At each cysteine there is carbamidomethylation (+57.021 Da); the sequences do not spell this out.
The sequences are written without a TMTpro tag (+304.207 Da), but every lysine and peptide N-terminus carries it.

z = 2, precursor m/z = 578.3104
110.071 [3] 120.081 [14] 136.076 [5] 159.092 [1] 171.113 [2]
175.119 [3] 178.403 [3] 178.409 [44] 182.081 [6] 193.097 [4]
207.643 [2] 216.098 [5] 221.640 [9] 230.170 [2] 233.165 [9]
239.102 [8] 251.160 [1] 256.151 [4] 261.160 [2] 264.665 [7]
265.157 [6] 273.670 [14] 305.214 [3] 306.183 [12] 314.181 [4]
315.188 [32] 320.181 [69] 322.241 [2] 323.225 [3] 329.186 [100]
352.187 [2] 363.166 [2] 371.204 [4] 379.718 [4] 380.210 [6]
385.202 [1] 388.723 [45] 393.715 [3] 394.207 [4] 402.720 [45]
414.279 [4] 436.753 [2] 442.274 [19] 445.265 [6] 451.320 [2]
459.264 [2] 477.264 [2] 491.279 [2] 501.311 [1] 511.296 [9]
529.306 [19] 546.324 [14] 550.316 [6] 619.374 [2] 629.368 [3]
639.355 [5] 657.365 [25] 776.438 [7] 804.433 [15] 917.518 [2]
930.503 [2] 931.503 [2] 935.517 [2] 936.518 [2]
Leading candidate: HSQFIGY
Reliability: 50%
Alternative assignments: HSQFLGY (50%)
I/L variants: identical fragment masses.
Measured neutral mass: 1154.606 Da
Identified fragments (top candidate): 182.081 [y1], 239.102 [y2], 352.187 [y3], 442.274 [b1], 529.306 [b2], 657.365 [b3], 804.433 [b4], 402.720 [b4²⁺], 917.518 [b5], 459.264 [b5²⁺], 511.296 [b2-H2O], 639.355 [b3-H2O], 393.715 [b4-H2O²⁺], 394.207 [b4-NH3²⁺], 414.279 [a1], 501.311 [a2], 629.368 [a3], 776.438 [a4], 363.166 [SQF internal], 110.071 [H immonium], 120.081 [F immonium], 136.076 [Y immonium], 305.214 [whole tag]

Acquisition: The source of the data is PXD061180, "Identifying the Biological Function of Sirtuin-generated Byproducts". The sample analysed here came from Homo sapiens. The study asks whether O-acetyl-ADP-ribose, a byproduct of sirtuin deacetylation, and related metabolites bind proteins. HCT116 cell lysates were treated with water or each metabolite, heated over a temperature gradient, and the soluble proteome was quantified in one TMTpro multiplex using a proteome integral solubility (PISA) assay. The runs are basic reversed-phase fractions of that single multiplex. Digested with trypsin. Fragmentation was carried out by HCD, with Orbitrap Fusion Lumos as the instrument.